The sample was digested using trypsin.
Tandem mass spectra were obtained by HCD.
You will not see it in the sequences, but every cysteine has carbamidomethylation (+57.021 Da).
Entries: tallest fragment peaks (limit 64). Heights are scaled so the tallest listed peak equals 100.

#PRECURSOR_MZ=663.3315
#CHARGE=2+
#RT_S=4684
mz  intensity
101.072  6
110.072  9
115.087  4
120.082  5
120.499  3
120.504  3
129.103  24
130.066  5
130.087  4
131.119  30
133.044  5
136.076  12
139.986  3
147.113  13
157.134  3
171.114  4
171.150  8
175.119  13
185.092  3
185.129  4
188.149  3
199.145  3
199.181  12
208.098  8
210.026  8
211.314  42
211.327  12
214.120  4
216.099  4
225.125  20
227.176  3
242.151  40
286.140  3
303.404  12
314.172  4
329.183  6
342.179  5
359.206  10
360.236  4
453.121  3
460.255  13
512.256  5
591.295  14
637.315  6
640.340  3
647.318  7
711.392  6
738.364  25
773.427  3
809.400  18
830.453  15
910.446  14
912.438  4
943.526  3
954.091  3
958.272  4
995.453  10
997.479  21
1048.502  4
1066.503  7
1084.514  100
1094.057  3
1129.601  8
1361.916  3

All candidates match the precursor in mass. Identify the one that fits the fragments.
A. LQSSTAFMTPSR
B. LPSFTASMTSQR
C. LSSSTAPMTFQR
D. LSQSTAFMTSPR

Result: A, LQSSTAFMTPSR.

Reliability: 0.99
Assignments:
1084.514 → y10
242.151 → b2
738.364 → y6
997.479 → y9
225.125 → b2-NH3
809.400 → y7
591.295 → y5
910.446 → y8
175.119 → y1
460.255 → y4
359.206 → y3
1066.503 → y10-H2O
329.183 → b3
101.072 → imm Q
342.179 → y3-NH3
120.082 → imm F
216.099 → internal-QS
286.140 → internal-TPS
185.092 → internal-PS